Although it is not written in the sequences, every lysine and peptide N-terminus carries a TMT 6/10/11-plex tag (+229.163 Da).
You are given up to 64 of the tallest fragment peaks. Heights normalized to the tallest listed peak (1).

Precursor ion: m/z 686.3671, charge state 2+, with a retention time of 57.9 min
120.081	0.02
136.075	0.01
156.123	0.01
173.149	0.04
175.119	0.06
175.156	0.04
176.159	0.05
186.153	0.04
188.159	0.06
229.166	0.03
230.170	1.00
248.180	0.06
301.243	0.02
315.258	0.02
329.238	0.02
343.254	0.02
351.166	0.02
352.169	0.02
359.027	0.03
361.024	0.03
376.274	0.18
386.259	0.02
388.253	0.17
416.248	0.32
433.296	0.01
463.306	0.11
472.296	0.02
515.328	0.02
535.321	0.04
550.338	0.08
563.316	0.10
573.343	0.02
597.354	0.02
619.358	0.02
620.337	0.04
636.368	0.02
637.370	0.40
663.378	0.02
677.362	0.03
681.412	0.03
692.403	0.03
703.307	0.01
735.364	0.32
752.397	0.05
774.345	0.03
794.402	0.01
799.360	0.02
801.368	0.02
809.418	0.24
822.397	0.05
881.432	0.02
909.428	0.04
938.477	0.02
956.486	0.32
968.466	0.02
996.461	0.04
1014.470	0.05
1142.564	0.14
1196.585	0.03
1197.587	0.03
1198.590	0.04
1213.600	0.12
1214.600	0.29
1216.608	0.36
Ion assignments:
mz,ion
376.274,y1
463.306,y2
550.338,y3
637.370,y4
752.397,y5
809.418,y6
956.486,y7
416.248,b1
563.316,b2
620.337,b3
735.364,b4
822.397,b5
909.428,b6
996.461,b7
619.358,y4-H2O
938.477,y7-H2O
388.253,a1
535.321,a2
794.402,a5
881.432,a6
968.466,a7
677.362,precursor-H2O²⁺
120.081,Imm-F
230.170,tag ion
Proposed sequence: WFGDSSSK - 99%
Modified residues: only the fixed ones | Calculated monoisotopic mass: 1370.7236 Da | Protein match: Cysteine protease (Atg4b, Q9VF80) | Location: 343-350 | Organism: Drosophila melanogaster | Measured neutral mass: 1370.720 Da

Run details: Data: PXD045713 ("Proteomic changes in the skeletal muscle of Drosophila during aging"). The sample analysed here came from Drosophila melanogaster. Proteins were proteolysed with trypsin. The mass spectrometer used was Orbitrap Fusion, with HCD as the fragmentation method.